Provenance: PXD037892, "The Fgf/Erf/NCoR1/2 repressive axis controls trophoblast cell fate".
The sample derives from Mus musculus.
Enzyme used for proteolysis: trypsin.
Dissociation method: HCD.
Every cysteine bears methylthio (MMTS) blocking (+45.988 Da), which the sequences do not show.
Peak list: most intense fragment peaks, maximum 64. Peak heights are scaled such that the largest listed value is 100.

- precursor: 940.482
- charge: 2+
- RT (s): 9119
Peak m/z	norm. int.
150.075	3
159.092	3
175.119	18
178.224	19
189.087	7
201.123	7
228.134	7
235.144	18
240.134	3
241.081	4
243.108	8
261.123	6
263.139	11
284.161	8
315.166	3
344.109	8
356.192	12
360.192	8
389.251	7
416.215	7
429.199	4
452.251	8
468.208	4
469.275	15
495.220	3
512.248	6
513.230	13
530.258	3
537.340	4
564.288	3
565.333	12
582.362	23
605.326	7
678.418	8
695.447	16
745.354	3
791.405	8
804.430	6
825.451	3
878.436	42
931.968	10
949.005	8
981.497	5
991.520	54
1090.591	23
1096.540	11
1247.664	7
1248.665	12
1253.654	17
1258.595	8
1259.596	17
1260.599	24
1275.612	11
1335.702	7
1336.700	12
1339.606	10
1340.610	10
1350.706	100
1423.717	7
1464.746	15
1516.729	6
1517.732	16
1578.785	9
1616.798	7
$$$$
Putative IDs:
#1 TSLNNPYVISWSTLER (prob. 0.99)
PTMs: none | Intensity explained: 54% | Bonds covered: 11 of 15 | Protein match: Ribonuclease P protein subunit p38 (Rpp38, Q80UU2) | Residues: 23-38 | Measured neutral mass: 1878.949 Da
Peak identities: 159.09 = immonium W; 175.12 = y1; 189.09 = b2; 201.12 = int SL; 228.13 = int LN; 235.14 = int YV-CO; 261.12 = int PY; 263.14 = int YV; 284.16 = b3-H2O; 315.17 = int SLN; 360.19 = int PYV; 416.22 = b4; 512.25 = b5-H2O; 513.23 = b5-NH3; 530.26 = b5; 605.33 = y5; 791.41 = y6; 878.44 = y7; 931.97 = prec-NH3++; 991.52 = y8; 1090.59 = y9; 1253.65 = y10; 1350.71 = y11; 1464.75 = y12; 1578.79 = y13